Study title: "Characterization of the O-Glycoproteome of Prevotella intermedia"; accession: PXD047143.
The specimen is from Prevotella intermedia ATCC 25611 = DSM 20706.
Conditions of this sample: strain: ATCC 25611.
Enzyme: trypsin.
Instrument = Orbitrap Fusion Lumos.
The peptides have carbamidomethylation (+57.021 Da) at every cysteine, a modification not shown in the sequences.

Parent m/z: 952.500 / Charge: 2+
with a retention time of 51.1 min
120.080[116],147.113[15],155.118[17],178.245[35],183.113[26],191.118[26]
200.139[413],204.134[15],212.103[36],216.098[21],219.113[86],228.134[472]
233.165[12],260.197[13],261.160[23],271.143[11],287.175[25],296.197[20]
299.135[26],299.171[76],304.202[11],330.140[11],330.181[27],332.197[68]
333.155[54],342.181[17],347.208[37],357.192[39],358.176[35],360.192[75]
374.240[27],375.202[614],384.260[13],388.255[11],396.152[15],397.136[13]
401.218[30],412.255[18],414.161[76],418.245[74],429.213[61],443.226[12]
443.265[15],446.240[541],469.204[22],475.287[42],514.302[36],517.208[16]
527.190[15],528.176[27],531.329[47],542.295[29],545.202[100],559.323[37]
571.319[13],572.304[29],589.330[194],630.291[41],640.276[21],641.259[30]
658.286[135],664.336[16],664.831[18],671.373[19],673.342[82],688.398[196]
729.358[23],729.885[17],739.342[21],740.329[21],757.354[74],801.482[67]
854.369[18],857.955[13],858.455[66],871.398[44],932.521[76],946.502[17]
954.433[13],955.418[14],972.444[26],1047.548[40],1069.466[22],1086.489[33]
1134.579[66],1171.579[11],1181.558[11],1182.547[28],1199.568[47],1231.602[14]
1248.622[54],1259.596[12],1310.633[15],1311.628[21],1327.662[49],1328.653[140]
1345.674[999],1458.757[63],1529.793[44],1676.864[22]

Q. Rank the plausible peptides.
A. NIFAIPNSDMIVNTNLK (99%)

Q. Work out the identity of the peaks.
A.
- imm. F, 120.080
- y1, 147.113
- int FA-CO, 191.118
- a2, 200.139
- int PN, 212.103
- int NT, 216.098
- int FA, 219.113
- b2, 228.134
- int IF-CO, 233.165
- y2, 260.197
- int IF, 261.160
- int PNS, 299.135
- int NTN, 330.140
- int IFA, 332.197
- a3, 347.208
- b3-H2O, 357.192
- b3-NH3, 358.176
- y3, 374.240
- b3, 375.202
- int PNSD, 414.161
- a4, 418.245
- b4-NH3, 429.213
- int NTNL, 443.226
- b4, 446.240
- y4, 475.287
- a5, 531.329
- b5-NH3, 542.295
- int PNSDM, 545.202
- b5, 559.323
- y5-H2O, 571.319
- y5-NH3, 572.304
- y5, 589.330
- int PNSDMI, 658.286
- y12-H2O 2+, 664.336
- y12-NH3 2+, 664.831
- y6-NH3, 671.373
- y12 2+, 673.342
- y6, 688.398
- y13 2+, 729.885
- y7, 801.482
- y8, 932.521
- y9, 1047.548
- b10-NH3, 1086.489
- y10, 1134.579
- b11-NH3, 1199.568
- y11-NH3, 1231.602
- y11, 1248.622
- y12-H2O, 1327.662
- y12-NH3, 1328.653
- y12, 1345.674
- y13, 1458.757
- y14, 1529.793
- y15, 1676.864

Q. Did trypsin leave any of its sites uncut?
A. None.

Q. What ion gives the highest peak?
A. The signal at m/z 1345.674 is annotated y12: the last 12 residues (PNSDMIVNTNLK), charge 1+.